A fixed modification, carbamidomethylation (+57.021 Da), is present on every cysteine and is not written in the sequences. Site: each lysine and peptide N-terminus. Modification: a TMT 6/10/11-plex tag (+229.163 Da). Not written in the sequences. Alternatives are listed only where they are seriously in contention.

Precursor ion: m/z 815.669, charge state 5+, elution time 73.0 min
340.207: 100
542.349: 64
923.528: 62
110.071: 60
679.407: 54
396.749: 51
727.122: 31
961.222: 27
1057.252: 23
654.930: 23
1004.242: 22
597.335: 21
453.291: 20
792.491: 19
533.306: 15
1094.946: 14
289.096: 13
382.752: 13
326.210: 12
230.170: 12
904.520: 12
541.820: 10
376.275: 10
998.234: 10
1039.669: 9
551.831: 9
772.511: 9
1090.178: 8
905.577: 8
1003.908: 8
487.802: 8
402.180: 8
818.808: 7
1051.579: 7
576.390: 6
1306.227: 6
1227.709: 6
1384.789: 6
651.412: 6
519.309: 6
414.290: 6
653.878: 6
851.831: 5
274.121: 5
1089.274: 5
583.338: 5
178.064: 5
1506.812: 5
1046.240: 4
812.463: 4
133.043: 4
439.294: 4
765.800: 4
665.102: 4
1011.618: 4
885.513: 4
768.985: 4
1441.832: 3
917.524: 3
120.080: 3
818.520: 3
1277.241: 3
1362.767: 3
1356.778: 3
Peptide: ALQHIICQLGGTVCDGEKVVEIRPGLPVTVK (0.99)
Modifications: only the fixed ones; Chemical formula: C172[13C]12H312N45[15N]3O50S2; Bond coverage: 21 of 30; From protein: Peroxisomal sarcosine oxidase (Pipox, Q9D826); Protein positions: 157-187; Protein's organism: Mus musculus; Neutral mass: 4073.309 Da
Annotation:
110.071 → imm. H
133.043 → imm. C(cam)
230.170 → tag ion
274.121 → int. IC
289.096 → int. CQ
340.207 → b4++
376.275 → y1
396.749 → b5++
402.180 → int. ICQ
414.290 → b2
453.291 → b6++
533.306 → b7++
542.349 → b3
576.390 → y3
597.335 → b8++
651.412 → a4
653.878 → b9++
654.930 → y10++
665.102 → y14+++
679.407 → b4
727.122 → y16+++
768.985 → y12++
772.511 → y5
792.491 → b5
818.520 → y13++
818.808 → y18+++
851.831 → y19+++
885.513 → y20+++
904.520 → y21+++
905.577 → b6
923.528 → y22+++
961.222 → y23+++
1003.908 → y24+++
1004.242 → y24+++ iso1
1039.669 → y8
1057.252 → y25+++
1090.178 → y16++
1094.946 → y26+++
1227.709 → y18++
1277.241 → y19++
1384.789 → y22++

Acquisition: Organism of origin: Mus musculus. Recorded for this sample: strain: C57BL/6N; sex: male and female mixed in TMT set. Peptides were produced with trypsin as the protease. How were the spectra acquired? On Orbitrap Exploris 240, using HCD.